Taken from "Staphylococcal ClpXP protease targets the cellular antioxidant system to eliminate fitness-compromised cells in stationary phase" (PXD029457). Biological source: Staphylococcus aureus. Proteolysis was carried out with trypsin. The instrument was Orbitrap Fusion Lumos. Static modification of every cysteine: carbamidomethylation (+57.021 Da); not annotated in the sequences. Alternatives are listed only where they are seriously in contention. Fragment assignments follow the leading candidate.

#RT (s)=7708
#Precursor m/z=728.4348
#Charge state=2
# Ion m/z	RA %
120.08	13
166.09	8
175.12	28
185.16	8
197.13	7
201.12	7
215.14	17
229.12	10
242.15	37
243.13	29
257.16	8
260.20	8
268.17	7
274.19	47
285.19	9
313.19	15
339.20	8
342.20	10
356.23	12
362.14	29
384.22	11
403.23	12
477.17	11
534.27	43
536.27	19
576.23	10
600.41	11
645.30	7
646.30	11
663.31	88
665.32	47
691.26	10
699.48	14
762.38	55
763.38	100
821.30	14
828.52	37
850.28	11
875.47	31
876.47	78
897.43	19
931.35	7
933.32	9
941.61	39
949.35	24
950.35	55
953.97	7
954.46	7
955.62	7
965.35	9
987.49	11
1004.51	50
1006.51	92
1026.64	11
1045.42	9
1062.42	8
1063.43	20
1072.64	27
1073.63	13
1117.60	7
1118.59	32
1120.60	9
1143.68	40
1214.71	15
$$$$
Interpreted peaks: 242.15: b3, 260.20: y2, 285.19: a4, 313.19: b4, 356.23: a5, 384.22: b5, 600.41: y5, 699.48: y6, 828.52: y7, 941.61: y8, 1072.64: y9, 1143.68: y10, 1214.71: y11
Proposed sequence: AGLAAMLEVLQVIK
Assignment confidence: very high
Runners-up: none
Modifications: none; Calculated mass: 1454.8531 Da; Precursor error: +1.4 ppm; Explained intensity: 19%; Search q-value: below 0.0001; Measured neutral mass: 1454.855 Da
Looks chimeric with: VDM[+15.9949]VDDEELLELVEMEVR [z=3] - 175.12: y1, 274.19: y2, 362.14: b3, 403.23: y3, 534.27: y4, 576.23: b5, 663.31: y5, 691.26: b6, 762.38: y6, 875.47: y7, 949.35: b8, 1004.51: y8, 1062.42: b9